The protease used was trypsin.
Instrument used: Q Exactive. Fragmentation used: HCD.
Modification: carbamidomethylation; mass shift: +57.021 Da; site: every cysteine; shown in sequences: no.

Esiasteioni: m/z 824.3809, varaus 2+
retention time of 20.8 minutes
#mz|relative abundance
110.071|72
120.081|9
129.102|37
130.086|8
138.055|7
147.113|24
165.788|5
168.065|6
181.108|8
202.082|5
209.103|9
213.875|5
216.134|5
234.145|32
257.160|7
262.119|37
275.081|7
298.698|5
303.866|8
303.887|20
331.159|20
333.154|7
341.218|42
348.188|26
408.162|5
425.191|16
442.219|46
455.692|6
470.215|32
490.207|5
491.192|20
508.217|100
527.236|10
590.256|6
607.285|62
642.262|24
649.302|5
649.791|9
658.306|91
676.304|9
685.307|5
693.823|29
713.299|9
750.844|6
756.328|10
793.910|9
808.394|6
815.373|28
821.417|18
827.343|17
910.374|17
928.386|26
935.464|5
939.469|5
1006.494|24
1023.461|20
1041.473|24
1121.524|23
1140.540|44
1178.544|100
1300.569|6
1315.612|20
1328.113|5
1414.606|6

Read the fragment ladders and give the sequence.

The precursor sits at m/z 824.3809 with charge 2+, so the neutral mass is 1646.747 Da.

y ladder, starting at 19.018 for water plus a proton, read from the C-terminus:
y1 147.113: +128.095 = K
y2 234.145: +87.032 = S
y3 348.188: +114.043 = N
y4 508.217: +160.029 = C(+57.02)
y5 607.285: +99.068 = V
y7 821.417: +214.132 = a gap that could be L/I + T
y8 935.464: +114.047 = N
y9 1006.494: +71.030 = A
y10 1121.524: +115.030 = D
y11 1178.544: +57.020 = G
y12 1315.612: +137.068 = H
Last y -> MH+ (whole peptide): 332.14 = a gap of unknown composition

The b ladder begins at 1.007 (a proton) and is read from the N-terminus:
b2 262.119: +261.112 = a gap that could be F + N
b3 333.154: +71.035 = A
b4 470.215: +137.061 = H
b5 527.236: +57.021 = G
b6 642.262: +115.026 = D
b7 713.299: +71.037 = A
b8 827.343: +114.044 = N
b9 928.386: +101.043 = T
b10 1041.473: +113.087 = L/I
b11 1140.540: +99.067 = V
b12 1300.569: +160.029 = C(+57.02)
b13 1414.606: +114.037 = N
Subtract the last b ion from the whole peptide (MH+, less water): 215.14 = a gap that could be K + S

These singly charged ions give only part of the sequence: <261.112>AHGDANTLVCNSK. L = Leu or Ile.

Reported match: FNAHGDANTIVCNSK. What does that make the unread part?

FN accounts for the 261.112 gap (calc. 261.111).
Total: 1646.747 Da calculated, 1646.747 Da from the precursor.

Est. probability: 0.99
Fragment ions: 1178.544 -> y11; 508.217 -> y4; 658.306 -> y12²⁺; 110.071 -> immonium H; 607.285 -> y5; 442.219 -> a4; 1140.540 -> b11; 262.119 -> b2; 129.102 -> y1-H2O; 234.145 -> y2; 470.215 -> b4; 693.823 -> y13²⁺; 815.373 -> precursor-H2O²⁺; 348.188 -> y3; 928.386 -> b9; 147.113 -> y1; 1041.473 -> b10; 642.262 -> b6; 1006.494 -> y9; 1121.524 -> y10; 491.192 -> y4-NH3; 331.159 -> y3-NH3; 1023.461 -> b10-H2O; 1315.612 -> y12; 821.417 -> y7; 910.374 -> b9-H2O; 827.343 -> b8; 527.236 -> b5; 713.299 -> b7; 649.791 -> y12-NH3²⁺; 209.103 -> int. AH; 120.081 -> immonium F; 130.086 -> y1-NH3; 181.108 -> int. AH-CO; 333.154 -> b3; 275.081 -> int. CN; 590.256 -> y5-NH3; 1414.606 -> b13; 1300.569 -> b12; 750.844 -> y14²⁺; 455.692 -> b9-H2O²⁺; 685.307 -> y13-NH3²⁺; 202.082 -> int. NS; 216.134 -> y2-H2O; 935.464 -> y8; 490.207 -> y4-H2O; 649.302 -> y12-H2O²⁺